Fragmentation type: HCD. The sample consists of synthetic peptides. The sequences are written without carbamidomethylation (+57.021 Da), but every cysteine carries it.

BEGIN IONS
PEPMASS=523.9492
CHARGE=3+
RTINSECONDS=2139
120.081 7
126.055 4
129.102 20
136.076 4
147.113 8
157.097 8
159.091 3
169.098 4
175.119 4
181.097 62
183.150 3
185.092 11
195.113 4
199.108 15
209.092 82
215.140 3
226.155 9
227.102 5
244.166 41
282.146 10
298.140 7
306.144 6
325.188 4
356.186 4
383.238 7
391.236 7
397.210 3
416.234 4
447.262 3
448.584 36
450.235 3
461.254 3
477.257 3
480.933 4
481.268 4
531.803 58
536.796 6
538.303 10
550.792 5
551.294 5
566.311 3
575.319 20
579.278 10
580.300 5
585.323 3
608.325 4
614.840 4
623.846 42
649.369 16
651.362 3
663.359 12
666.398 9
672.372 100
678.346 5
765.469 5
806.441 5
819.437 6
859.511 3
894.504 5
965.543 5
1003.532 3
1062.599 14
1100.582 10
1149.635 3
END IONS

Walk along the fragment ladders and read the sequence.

The neutral mass is 1568.826 Da for the 3+ precursor at m/z 523.9492.

Starting from water plus a proton (19.018), the y series reads from the C-terminus:
y1 147.113: +128.095 = K
y2 244.166: +97.053 = P
y3 391.236: +147.070 = F
y4 538.303: +147.067 = F
y5 666.398: +128.095 = K
y6 765.469: +99.071 = V
y7 894.504: +129.035 = E
y8 965.543: +71.039 = A
y9 1062.599: +97.056 = P
y10 1149.635: +87.036 = S
Last y ion to MH+: 420.20 = a stretch that the mass alone does not identify

These steps get as far as <420.20>SPAEVKFFPK, leaving the gaps open.

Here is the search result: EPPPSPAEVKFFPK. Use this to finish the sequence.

Gap 420.20 -> EPPP (420.201)
The peptide's calculated mass is 1568.824 Da.

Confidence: secure, 99%
Matched peaks: 147.113 y1, 244.166 y2, 391.236 y3, 538.303 y4, 666.398 y5, 765.469 y6, 383.238 y6++, 894.504 y7, 965.543 y8, 1062.599 y9, 531.803 y9++, 1149.635 y10, 575.319 y10++, 623.846 y11++, 416.234 y11+++, 672.372 y12++, 448.584 y12+++, 480.933 y13+++, 227.102 b2, 129.102 y1-H2O, 226.155 y2-H2O, 649.369 y5-NH3, 325.188 y5-NH3++, 566.311 y10-H2O++, 614.840 y11-H2O++, 209.092 b2-H2O, 306.144 b3-H2O, 199.108 a2, 157.097 PS-CO internal, 169.098 PA internal, 185.092 PS internal, 195.113 PP internal, 282.146 PPS internal, 298.140 PAE internal, 397.210 PAEV internal, 450.235 PPSPA internal, 579.278 PPSPAE internal, 120.081 F immonium, 481.268 y13+++ isotope